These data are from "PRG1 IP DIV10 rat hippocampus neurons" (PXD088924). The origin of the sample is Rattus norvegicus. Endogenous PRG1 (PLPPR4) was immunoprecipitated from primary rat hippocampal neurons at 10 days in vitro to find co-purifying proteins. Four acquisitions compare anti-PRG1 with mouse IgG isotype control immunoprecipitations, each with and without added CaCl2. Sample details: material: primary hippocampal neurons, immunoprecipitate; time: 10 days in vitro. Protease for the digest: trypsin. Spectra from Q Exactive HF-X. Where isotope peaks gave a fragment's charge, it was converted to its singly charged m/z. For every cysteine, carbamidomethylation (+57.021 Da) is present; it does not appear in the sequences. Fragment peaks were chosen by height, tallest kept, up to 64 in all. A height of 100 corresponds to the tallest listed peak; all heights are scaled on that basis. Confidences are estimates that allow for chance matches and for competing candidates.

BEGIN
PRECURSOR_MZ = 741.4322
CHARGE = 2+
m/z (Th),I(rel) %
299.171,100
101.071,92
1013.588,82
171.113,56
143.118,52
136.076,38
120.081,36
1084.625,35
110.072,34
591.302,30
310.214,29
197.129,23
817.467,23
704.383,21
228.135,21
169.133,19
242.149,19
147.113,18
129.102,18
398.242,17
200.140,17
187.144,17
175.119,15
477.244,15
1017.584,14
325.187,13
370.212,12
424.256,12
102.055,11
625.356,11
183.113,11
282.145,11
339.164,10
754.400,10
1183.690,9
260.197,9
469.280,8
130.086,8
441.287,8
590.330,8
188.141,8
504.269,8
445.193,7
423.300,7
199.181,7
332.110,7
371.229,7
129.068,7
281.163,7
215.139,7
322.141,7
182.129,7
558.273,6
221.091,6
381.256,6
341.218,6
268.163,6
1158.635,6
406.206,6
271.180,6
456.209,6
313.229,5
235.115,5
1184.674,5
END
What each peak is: [(147.113, "y1"), (260.197, "y2"), (504.269, "y4"), (591.302, "y5"), (704.383, "y6"), (817.467, "y7"), (1013.588, "y9"), (1084.625, "y10"), (1183.690, "y11"), (171.113, "b2"), (299.171, "b3"), (398.242, "b4"), (469.280, "b5"), (129.102, "y1-H2O"), (130.086, "y1-NH3"), (371.229, "y3-H2O"), (281.163, "b3-H2O"), (282.145, "b3-NH3"), (143.118, "a2"), (271.180, "a3"), (169.133, "internal PV-CO"), (197.129, "internal PV"), (200.140, "internal QV-CO"), (228.135, "internal QV"), (242.149, "internal LQ"), (310.214, "internal PVL"), (332.110, "internal SDE"), (341.218, "internal LQV"), (423.300, "internal PVLL"), (445.193, "internal LSDE"), (625.356, "internal PVLLSD"), (101.071, "imm(Q)"), (102.055, "imm(E)")]
Proposed peptide: GLQVAPVLLSDELK (99%)
Precursor error: -0.2 ppm
Share of listed intensity explained: 69%
Backbone bonds with an ion: 10 of 13
Precursor neutral mass: 1480.850 Da